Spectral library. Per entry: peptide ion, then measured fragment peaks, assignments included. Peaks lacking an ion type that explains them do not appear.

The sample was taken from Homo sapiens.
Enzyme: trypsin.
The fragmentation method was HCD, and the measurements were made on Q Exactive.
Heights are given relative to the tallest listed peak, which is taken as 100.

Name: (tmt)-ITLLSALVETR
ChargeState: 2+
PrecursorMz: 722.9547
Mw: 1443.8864
ms2:
  102.055: 6  # E immonium
  112.088: 5  # R-NH3 immonium
  158.093: 9  # y1-NH3
  175.119: 30  # y1
  230.171: 100  # intact tag
  276.167: 19  # y2
  315.260: 16  # a1
  343.255: 26  # b1
  444.305: 10  # b2
  557.388: 10  # b3
  617.367: 8  # y5
  670.479: 8  # b4
  757.515: 6  # b5
  775.432: 6  # y7
  828.544: 10  # b6
  888.522: 6  # y8
  941.634: 7  # b7
  1102.653: 13  # y10
Probability: 99%